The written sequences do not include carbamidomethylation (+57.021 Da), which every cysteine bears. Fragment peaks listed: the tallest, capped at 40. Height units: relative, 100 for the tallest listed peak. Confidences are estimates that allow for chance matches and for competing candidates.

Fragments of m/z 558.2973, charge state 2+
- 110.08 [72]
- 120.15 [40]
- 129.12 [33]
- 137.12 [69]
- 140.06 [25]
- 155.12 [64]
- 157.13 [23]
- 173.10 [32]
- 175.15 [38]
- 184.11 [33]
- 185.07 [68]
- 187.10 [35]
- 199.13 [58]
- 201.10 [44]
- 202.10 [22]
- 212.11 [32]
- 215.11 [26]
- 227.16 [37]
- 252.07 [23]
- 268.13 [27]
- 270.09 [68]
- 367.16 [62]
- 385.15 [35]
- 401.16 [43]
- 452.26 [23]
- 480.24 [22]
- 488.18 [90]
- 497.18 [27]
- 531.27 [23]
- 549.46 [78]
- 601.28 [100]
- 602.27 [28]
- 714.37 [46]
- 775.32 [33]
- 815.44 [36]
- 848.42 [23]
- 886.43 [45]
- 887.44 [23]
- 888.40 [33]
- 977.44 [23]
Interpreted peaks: 137.12 y1-18; 155.12 y1; 212.11 b2-18; 252.07 y2-18; 270.09 y2; 385.15 b4-17; 401.16 y3; 488.18 y4; 497.18 b5-18; 549.46 precursor-18^2; 601.28 y5; 602.27 y5 M+1; 714.37 y6; 815.44 y7; 886.43 y8; 887.44 y8 M+1
Leading candidate: QTATILSMDK(+8.01)
Estimated probability: 99%
Matched intensity: 48%; From protein: GTP-binding protein 1 (GTPBP1, O00178); Residues: 520-529; Protein's organism: Homo sapiens; Observed mass: 1114.580 Da

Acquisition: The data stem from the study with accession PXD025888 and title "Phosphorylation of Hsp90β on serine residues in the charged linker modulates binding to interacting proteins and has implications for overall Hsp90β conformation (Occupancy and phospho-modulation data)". The sample material stems from Homo sapiens. The measurements were made on Orbitrap Fusion. Fragments were measured at unit resolution, so match them within 0.5 m/z.